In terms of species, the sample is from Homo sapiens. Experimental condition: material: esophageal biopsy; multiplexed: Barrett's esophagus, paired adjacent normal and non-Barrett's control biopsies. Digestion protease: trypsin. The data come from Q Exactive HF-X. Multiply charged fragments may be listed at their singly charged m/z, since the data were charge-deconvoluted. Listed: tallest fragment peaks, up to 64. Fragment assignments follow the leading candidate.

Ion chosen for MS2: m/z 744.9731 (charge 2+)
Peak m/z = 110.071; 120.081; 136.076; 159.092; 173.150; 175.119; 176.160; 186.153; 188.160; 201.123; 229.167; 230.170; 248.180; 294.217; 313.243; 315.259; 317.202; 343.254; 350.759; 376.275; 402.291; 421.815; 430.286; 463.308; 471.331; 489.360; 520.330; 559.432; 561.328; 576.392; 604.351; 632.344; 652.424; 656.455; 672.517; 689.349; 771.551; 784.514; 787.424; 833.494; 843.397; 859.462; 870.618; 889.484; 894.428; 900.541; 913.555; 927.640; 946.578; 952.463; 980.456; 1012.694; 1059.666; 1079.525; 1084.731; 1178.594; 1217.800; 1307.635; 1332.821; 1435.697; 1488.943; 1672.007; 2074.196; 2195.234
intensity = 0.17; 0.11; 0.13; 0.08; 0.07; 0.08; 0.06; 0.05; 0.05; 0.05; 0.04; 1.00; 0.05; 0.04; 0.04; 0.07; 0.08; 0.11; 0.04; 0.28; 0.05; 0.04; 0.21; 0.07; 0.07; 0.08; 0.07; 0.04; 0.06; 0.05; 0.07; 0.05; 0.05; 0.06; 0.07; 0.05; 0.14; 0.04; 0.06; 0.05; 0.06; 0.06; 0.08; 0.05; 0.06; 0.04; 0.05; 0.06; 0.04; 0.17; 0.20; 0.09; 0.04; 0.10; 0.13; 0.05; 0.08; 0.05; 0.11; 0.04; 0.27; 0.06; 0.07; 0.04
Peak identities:
| m/z | ion |
|---|---|
| 376.275 | y1 +K(tmt) |
| 463.308 | y2 +S |
| 576.392 | y3 +L |
| 833.494 | y5 +QE |
| 946.578 | y6 +I |
| 1059.666 | y7 +L |
| 317.202 | b1 +(tmt)-S |
| 430.286 | b2 +L |
| 656.455 | b4 +LI |
| 784.514 | b5 +Q |
| 913.555 | b6 +E |
| 402.291 | a2 |
| 1488.943 | parent |
| 230.170 | intact tag |
Best hit: (tmt)-SLLIQELSK(tmt)
Certainty: 99%
Mods: a TMT 6/10/11-plex tag on the N-terminus and a TMT 6/10/11-plex tag on K9; Monoisotopic mass: 1487.9329 Da; Share of listed intensity explained: 38%; Organism: Homo sapiens; Precursor neutral mass: 1487.932 Da; Residues whose order the peaks leave open: none